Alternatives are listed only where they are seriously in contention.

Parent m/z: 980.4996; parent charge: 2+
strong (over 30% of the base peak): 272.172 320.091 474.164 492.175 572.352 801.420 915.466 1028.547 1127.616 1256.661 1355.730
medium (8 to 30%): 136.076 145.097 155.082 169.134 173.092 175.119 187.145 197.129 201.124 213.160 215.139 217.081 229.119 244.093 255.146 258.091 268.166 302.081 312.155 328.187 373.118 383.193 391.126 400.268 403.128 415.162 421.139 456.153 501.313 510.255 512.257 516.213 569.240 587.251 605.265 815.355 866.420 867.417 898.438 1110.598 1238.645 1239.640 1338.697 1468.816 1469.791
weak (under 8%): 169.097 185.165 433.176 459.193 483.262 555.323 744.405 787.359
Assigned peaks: 175.119 is y1 +R; 272.172 is y2 +P; 400.268 is y3 +K; 501.313 is y4 +T; 572.352 is y5 +A; 744.405 is y7 +GD; 801.420 is y8 +G; 915.466 is y9 +N; 1028.547 is y10 +L; 1127.616 is y11 +V; 1256.661 is y12 +E; 1355.730 is y13 +V; 1468.816 is y14 +I; 173.092 is b2 +AT; 391.126 is b4 +CD; 492.175 is b5 +T; 605.265 is b6 +I; 255.146 is y2-NH3; 555.323 is y5-NH3; 898.438 is y9-NH3; 1110.598 is y11-NH3; 1238.645 is y12-H2O; 1239.640 is y12-NH3; 1338.697 is y13-NH3; 155.082 is b2-H2O; 258.091 is b3-H2O; 373.118 is b4-H2O; 474.164 is b5-H2O; 587.251 is b6-H2O; 815.355 is b8-H2O; 145.097 is a2; 185.165 is int. IV-CO; 187.145 is int. TI-CO; 197.129 is int. TI-H2O; 201.124 is int. VE-CO; 213.160 is int. IV; 215.139 is int. TI; 217.081 is int. DT; 229.119 is int. VE; 244.093 is int. GDA; 302.081 is int. TCD-H2O; 320.091 is int. TCD; 328.187 is int. VEV; 421.139 is int. TCDT; 433.176 is int. CDTI
Ranking: {"ATCDTIVEVLNGGDATKPR": "confident"}
Mods: none
Theoretical neutral mass: 1958.9731 Da
Precursor error: +5.9 ppm
Cleavages seen: 15 of 18
Measured neutral mass: 1958.985 Da

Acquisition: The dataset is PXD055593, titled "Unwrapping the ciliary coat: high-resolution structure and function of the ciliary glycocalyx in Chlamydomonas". The biological source of the sample is Chlamydomonas reinhardtii. Sample details: strain: M32; genotype: wild type; material: isolated cilia. Proteins were digested with trypsin. Fragmentation by HCD; spectra measured on Q Exactive HF.